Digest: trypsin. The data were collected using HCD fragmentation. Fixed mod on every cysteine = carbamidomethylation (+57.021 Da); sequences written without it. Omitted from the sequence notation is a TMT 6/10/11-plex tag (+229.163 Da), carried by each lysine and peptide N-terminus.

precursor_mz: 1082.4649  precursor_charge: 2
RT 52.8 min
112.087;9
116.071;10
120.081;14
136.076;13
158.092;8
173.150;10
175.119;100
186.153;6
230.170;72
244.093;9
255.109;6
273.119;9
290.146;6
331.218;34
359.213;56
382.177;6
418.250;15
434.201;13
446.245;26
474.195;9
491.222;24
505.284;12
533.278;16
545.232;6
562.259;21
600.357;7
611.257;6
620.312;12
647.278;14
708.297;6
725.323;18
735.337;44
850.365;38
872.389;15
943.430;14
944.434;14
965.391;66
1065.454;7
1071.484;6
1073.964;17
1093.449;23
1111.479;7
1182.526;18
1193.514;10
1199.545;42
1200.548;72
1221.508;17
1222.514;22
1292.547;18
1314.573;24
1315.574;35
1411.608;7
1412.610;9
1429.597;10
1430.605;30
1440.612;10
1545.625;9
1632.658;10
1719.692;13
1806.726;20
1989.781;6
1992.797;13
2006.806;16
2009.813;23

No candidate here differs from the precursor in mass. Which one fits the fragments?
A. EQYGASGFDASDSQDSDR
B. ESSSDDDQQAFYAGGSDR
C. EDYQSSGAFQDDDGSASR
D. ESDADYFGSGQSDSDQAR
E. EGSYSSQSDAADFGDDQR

(B)

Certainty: 0.99
Annotation:
175.119  y1 +R
290.146  y2 +D
434.201  y4 +GS
491.222  y5 +G
562.259  y6 +A
725.323  y7 +Y
872.389  y8 +F
943.430  y9 +A
1071.484  y10 +Q
1199.545  y11 +Q
1314.573  y12 +D
1429.597  y13 +D
359.213  b1 +E
446.245  b2 +S
533.278  b3 +S
620.312  b4 +S
735.337  b5 +D
850.365  b6 +D
965.391  b7 +D
1093.449  b8 +Q
1221.508  b9 +Q
1292.547  b10 +A
158.092  y1-NH3
273.119  y2-NH3
474.195  y5-NH3
545.232  y6-NH3
708.297  y7-NH3
1182.526  y11-NH3
331.218  a1
418.250  a2
505.284  a3
1065.454  a8
1193.514  a9
1073.964  prec-NH3²⁺
244.093  DQ internal
382.177  AFY internal
112.087  Imm-R-NH3
120.081  Imm-F
136.076  Imm-Y
230.170  cleaved tag
944.434  y9 iso1
1222.514  b9 iso1
1315.574  y12 iso1